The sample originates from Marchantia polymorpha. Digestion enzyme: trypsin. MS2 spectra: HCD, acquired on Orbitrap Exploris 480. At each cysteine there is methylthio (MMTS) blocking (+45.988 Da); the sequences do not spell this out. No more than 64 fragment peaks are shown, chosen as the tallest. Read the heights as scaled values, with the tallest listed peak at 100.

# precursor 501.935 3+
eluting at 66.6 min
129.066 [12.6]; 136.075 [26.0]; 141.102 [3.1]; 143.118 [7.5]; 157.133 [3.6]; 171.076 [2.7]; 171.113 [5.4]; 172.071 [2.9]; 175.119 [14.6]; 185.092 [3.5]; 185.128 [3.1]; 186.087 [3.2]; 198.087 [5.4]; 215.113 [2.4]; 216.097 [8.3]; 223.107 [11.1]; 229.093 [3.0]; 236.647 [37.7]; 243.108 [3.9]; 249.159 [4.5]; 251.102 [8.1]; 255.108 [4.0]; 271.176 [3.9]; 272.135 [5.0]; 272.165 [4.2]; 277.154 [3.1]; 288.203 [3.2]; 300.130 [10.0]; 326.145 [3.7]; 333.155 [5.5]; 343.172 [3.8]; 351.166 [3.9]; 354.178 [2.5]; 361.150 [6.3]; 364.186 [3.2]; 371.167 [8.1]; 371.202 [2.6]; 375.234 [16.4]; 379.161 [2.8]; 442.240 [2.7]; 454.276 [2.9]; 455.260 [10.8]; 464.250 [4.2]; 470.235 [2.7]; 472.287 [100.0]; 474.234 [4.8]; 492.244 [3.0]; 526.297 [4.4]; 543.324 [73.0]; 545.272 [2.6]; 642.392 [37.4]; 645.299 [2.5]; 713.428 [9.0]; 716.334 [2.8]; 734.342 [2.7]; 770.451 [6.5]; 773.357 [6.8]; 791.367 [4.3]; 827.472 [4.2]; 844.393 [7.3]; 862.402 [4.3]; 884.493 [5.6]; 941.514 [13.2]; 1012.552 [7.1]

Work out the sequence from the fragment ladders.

The precursor is at m/z 501.935, its charge is 3+, and its neutral mass is 1502.783 Da.

y series, read from the C-terminus, beginning at water plus a proton (19.018):
y1 175.119: +156.101 = R
y2 288.203: +113.084 = L/I
y3 375.234: +87.031 = S
y4 472.287: +97.053 = P
y5 543.324: +71.037 = A
y6 642.392: +99.068 = V
y7 713.428: +71.036 = A
y8 770.451: +57.023 = G
y9 827.472: +57.021 = G
y10 884.493: +57.021 = G
y11 941.514: +57.021 = G
y12 1012.552: +71.038 = A
What remains between the final y ion and the whole peptide (MH+)? 491.24 = a gap of unknown composition

The b-ion series, read from the N-terminus, with a start of 1.007 (one proton):
b? 129.066: +128.059 = a gap that may be Q, or A + G (this step gives no order)
b? 216.097: +87.031 = S
b? 379.161: +163.064 = Y
b? 492.244: +113.083 = L/I
b? 734.342: +242.098 = a gap that may be N + Q (this step gives no order)
b? 791.367: +57.025 = G
b? 862.402: +71.035 = A

That gives <128.059>SYLAGGGGAVAPSLR; these steps do not settle the rest. L is written for L/I.

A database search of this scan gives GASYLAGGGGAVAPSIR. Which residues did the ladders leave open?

GA weighs 128.059, for the gap of 128.059.
The whole peptide comes to 1502.784 Da, against 1502.783 measured.

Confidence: 0.99
Fragment ions: 175.12 y(1)+ | 288.20 y(2)+ | 375.23 y(3)+ | 472.29 y(4)+ | 236.65 y(4)++ | 543.32 y(5)+ | 272.17 y(5)++ | 642.39 y(6)+ | 713.43 y(7)+ | 770.45 y(8)+ | 827.47 y(9)+ | 884.49 y(10)+ | 941.51 y(11)+ | 1012.55 y(12)+ | 129.07 b(2)+ | 216.10 b(3)+ | 379.16 b(4)+ | 492.24 b(5)+ | 734.34 b(9)+ | 791.37 b(10)+ | 862.40 b(11)+ | 271.18 y(2)-NH3+ | 454.28 y(4)-H2O+ | 455.26 y(4)-NH3+ | 526.30 y(5)-NH3+ | 198.09 b(3)-H2O+ | 361.15 b(4)-H2O+ | 474.23 b(5)-H2O+ | 545.27 b(6)-H2O+ | 716.33 b(9)-H2O+ | 773.36 b(10)-H2O+ | 844.39 b(11)-H2O+ | 351.17 a(4)+ | 464.25 a(5)+ | 143.12 int(AV-CO) | 157.13 int(LA-CO) | 171.11 int(AV) | 172.07 int(GGG) | 185.09 int(PS) | 185.13 int(LA) | 186.09 int(AGG) | 223.11 int(SY-CO) | 229.09 int(GGGG) | 243.11 int(AGGG) | 249.16 int(YL-CO) | 251.10 int(SY) | 277.15 int(YL) | 364.19 int(SYL) | 136.08 imm Y